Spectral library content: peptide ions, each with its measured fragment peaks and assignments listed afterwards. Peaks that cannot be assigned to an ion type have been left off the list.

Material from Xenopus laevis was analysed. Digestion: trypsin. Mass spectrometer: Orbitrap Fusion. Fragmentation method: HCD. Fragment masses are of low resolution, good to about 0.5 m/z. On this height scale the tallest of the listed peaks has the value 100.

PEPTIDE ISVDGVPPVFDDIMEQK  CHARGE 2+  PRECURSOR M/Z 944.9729
```
{"mz": 129.17, "int": 8.15} <y1-H2O>
{"mz": 147.12, "int": 3.32} <y1>
{"mz": 173.07, "int": 2.84} <a2>
{"mz": 183.16, "int": 3.19} <b2-H2O>
{"mz": 201.16, "int": 5.39} <b2>
{"mz": 272.13, "int": 15.28} <a3>
{"mz": 275.12, "int": 4.28} <y2>
{"mz": 282.17, "int": 3.90} <b3-H2O>
{"mz": 454.24, "int": 8.98} <b5-H2O>
{"mz": 535.20, "int": 5.04} <y4>
{"mz": 543.23, "int": 6.73} <a6>
{"mz": 553.18, "int": 5.37} <b6-H2O>
{"mz": 611.29, "int": 4.08} <y10^2+>
{"mz": 648.29, "int": 4.31} <y5>
{"mz": 659.97, "int": 56.01} <y11^2+>
{"mz": 763.27, "int": 9.28} <y6>
{"mz": 878.31, "int": 3.08} <y7>
{"mz": 1025.37, "int": 6.73} <y8>
{"mz": 1026.56, "int": 3.36} <y8 M+1>
{"mz": 1124.55, "int": 4.26} <y9>
{"mz": 1221.61, "int": 9.66} <y10>
{"mz": 1222.53, "int": 4.35} <y10 M+1>
{"mz": 1300.60, "int": 6.77} <y11-H2O>
{"mz": 1318.56, "int": 100.00} <y11>
{"mz": 1319.55, "int": 87.55} <y11 M+1>
{"mz": 1474.81, "int": 3.39} <y13>
```
Reliability: 99%

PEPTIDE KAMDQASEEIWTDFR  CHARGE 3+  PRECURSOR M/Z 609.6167
```
{"mz": 157.10, "int": 19.68} <y1-H2O>
{"mz": 159.05, "int": 48.36} <imm W>
{"mz": 175.08, "int": 46.22} <y1>
{"mz": 322.16, "int": 94.92} <y2>
{"mz": 437.23, "int": 15.62} <y3>
{"mz": 446.13, "int": 10.03} <b4>
{"mz": 495.71, "int": 12.15} <b9^2+>
{"mz": 538.20, "int": 34.72} <y4>
{"mz": 539.22, "int": 16.82} <y4 M+1>
{"mz": 574.28, "int": 11.44} <b5>
{"mz": 645.23, "int": 16.38} <b6 or b11^2+>
{"mz": 724.30, "int": 100.00} <y5>
{"mz": 725.30, "int": 40.41} <y5 M+1>
{"mz": 732.41, "int": 13.54} <b7>
{"mz": 749.32, "int": 13.99} <y12^2+>
{"mz": 837.44, "int": 17.57} <y6>
{"mz": 861.34, "int": 24.24} <b8>
{"mz": 948.41, "int": 11.66} <y7-H2O>
{"mz": 990.32, "int": 50.78} <b9>
{"mz": 991.32, "int": 28.15} <b9 M+1>
{"mz": 1077.56, "int": 5.27} <y8-H2O>
{"mz": 1095.57, "int": 5.23} <y8>
{"mz": 1103.53, "int": 30.52} <b10>
{"mz": 1104.38, "int": 18.44} <b10 M+1>
```
Reliability: 99%